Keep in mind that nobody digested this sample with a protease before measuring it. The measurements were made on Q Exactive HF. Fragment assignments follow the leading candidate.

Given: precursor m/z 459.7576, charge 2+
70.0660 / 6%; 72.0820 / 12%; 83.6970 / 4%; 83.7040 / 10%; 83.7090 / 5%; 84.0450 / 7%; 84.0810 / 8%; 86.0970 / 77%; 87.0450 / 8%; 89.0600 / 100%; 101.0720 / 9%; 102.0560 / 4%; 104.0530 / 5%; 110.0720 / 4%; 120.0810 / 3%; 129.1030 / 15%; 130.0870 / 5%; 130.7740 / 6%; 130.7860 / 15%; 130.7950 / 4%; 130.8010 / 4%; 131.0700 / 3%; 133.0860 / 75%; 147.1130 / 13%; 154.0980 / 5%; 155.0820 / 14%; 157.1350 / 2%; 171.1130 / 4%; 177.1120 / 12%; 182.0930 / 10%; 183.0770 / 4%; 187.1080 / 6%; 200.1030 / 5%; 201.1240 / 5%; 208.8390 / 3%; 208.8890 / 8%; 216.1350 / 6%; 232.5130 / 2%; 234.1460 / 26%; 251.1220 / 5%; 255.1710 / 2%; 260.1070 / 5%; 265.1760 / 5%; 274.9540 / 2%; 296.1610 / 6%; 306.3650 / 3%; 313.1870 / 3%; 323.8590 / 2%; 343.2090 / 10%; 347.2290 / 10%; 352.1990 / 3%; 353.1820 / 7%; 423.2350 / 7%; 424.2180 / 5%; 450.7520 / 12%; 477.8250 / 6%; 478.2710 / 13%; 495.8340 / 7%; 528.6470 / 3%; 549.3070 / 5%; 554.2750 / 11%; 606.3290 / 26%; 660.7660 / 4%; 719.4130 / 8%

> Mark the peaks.
84.0450	immonium Q-NH3
84.0810	immonium K-NH3
86.0970	immonium L/I
101.0720	a1
104.0530	immonium M
129.1030	y1-H2O
130.0870	y1-NH3
147.1130	y1
171.1130	LG internal
182.0930	b2-H2O
183.0770	b2-NH3
200.1030	b2
201.1240	LS internal
216.1350	y2-H2O
234.1460	y2
260.1070	GAM internal
296.1610	b3-NH3
313.1870	b3
347.2290	y3
352.1990	b4-H2O
353.1820	b4-NH3
423.2350	b5-H2O
424.2180	b5-NH3
450.7520	precursor-H2O^2
478.2710	y4
549.3070	y5
554.2750	b6-H2O
606.3290	y6
719.4130	y7

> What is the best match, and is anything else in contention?
QALGAMLSK (confident, 99%)

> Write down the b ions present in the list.
b2 and b3.